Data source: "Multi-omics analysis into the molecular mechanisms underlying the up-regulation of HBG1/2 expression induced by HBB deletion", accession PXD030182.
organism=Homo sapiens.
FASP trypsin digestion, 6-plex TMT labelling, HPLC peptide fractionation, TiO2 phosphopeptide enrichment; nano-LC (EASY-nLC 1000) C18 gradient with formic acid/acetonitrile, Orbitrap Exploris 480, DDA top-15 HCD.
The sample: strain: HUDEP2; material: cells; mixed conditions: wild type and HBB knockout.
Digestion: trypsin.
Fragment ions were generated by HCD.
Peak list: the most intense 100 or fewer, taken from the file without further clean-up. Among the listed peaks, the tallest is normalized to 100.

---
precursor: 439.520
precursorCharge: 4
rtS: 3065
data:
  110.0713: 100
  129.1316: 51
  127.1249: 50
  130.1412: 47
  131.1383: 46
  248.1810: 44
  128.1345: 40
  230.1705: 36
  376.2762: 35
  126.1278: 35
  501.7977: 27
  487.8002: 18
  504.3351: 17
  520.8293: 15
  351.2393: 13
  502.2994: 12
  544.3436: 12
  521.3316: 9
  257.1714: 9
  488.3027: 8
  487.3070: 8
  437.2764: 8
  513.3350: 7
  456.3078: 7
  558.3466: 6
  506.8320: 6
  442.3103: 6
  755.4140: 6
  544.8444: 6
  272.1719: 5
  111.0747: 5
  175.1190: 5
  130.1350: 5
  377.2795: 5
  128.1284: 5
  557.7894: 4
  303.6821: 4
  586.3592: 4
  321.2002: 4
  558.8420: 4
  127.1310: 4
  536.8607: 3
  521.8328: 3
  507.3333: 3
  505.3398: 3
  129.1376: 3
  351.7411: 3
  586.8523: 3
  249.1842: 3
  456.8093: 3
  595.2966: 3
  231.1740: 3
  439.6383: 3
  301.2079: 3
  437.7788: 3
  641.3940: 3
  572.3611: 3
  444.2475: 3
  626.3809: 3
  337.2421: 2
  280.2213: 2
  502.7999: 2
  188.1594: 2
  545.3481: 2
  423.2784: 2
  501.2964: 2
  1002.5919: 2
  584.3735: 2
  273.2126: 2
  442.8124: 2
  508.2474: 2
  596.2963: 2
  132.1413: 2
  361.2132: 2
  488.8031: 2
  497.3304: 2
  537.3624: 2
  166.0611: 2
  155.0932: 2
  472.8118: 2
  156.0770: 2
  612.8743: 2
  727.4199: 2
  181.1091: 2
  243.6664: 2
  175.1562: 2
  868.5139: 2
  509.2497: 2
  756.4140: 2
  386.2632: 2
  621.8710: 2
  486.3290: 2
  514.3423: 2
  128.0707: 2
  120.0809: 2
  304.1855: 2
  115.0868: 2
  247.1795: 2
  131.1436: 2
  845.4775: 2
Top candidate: [TMT6plex]-GGK[TMT6plex]PLEMAHK[TMT6plex] (99%)
Mods: a TMT 6/10/11-plex tag on the N-terminus, a TMT 6/10/11-plex tag on K3 and a TMT 6/10/11-plex tag on K10; Formula: C70[13C]12H138N17[15N]3O19S; Bonds covered: 6 of 9; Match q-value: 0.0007; Protein's organism: Homo sapiens; Precursor neutral mass: 1754.051 Da; Stretches of unproven order: G1-K3, P4-L5
Peak assignments: 110.0713 immonium H | 111.0747 immonium H 13C | 126.1278 tag reporter | 127.1249 tag reporter | 127.1310 tag reporter | 128.1284 tag reporter | 128.1345 tag reporter | 129.1316 tag reporter | 129.1376 tag reporter | 130.1350 tag reporter | 130.1412 tag reporter | 131.1383 tag reporter | 131.1436 tag reporter | 132.1413 tag reporter 13C | 230.1705 intact tag | 231.1740 intact tag 13C | 257.1714 y2++ | 351.2393 b3++ | 351.7411 b3++ 13C | 376.2762 y1 | 377.2795 y1 13C | 456.3078 b5++ | 456.8093 b5++ 13C | 513.3350 y2 | 514.3423 y2 13C | 520.8293 b6++ | 521.3316 b6++ 13C | 521.8328 b6++ 13C2 | 584.3735 y3 | 621.8710 b8++